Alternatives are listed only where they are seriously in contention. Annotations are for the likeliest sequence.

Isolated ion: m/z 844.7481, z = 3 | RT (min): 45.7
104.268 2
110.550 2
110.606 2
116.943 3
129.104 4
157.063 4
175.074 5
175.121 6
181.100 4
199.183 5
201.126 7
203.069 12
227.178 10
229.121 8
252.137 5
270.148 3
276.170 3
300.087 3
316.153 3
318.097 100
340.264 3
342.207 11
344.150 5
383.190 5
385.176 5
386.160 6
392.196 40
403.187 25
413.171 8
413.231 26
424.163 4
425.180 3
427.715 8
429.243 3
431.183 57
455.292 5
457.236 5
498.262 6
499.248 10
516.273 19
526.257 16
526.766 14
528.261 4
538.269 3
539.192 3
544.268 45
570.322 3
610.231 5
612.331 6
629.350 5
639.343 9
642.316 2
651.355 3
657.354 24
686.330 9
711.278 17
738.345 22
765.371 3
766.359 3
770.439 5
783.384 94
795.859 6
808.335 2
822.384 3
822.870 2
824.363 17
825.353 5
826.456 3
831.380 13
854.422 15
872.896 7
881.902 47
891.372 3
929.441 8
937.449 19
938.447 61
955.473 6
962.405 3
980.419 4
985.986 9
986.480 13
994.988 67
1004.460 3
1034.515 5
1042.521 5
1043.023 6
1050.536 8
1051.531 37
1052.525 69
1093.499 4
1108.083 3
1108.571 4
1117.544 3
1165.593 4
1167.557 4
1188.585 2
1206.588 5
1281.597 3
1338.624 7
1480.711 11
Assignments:
175.121	y1 +R
276.170	y2 +T
413.231	y3 +H
528.261	y4 +D
686.330	y6 +GT
783.384	y7 +P
392.196	y7++
854.422	y8 +A
427.715	y8++
955.473	y9 +T
1052.525	y10 +P
526.766	y10++
1167.557	y11 +D
1281.597	y12 +N
1338.624	y13 +G
738.345	y14++ +H
795.859	y15++ +D
831.380	y16++ +A
881.902	y17++ +T
938.447	y18++ +I
994.988	y19++ +L
1051.531	y20++ +L
1108.083	y21++ +L
1165.593	y22++ +D
203.069	b2 +SD
318.097	b3 +D
431.183	b4 +L
544.268	b5 +L
657.354	b6 +L
770.439	b7 +I
1480.711	b14
765.371	y7-H2O
766.359	y7-NH3
383.190	y7-H2O++
1034.515	y10-H2O
822.870	y16-NH3++
872.896	y17-H2O++
929.441	y18-H2O++
985.986	y19-H2O++
986.480	y19-NH3++
1042.521	y20-H2O++
1043.023	y20-NH3++
300.087	b3-H2O
413.171	b4-H2O
526.257	b5-H2O
639.343	b6-H2O
175.074	a2
403.187	a4
516.273	a5
199.183	int LL-CO
201.126	int DL-CO
227.178	int LL
229.121	int DL
252.137	int PTA-H2O
270.148	int PTA
340.264	int LLL
342.207	int DLL
344.150	int DDL
385.176	int DPTA
424.163	int DHGN
425.180	int TADH
455.292	int DLLL
457.236	int DDLL
ID: SDDLLLITADHGNDPTAPGTDHTR
How sure: high, 99%
Close rivals: none close
Elemental formula: C105H166N32O41
Calculated monoisotopic mass: 2531.1888 Da
Mass error: +13.3 ppm
Bond coverage: 21 of 23
Species: Carnobacterium maltaromaticum
Observed mass: 2531.222 Da

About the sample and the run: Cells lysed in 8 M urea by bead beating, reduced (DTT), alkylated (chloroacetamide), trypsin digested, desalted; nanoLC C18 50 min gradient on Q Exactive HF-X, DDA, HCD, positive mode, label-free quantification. Sample conditions: material: bacterial cells; medium: meat simulation medium; time: exponential growth phase. The digest was prepared with trypsin. Instrument: Q Exactive HF-X, HCD.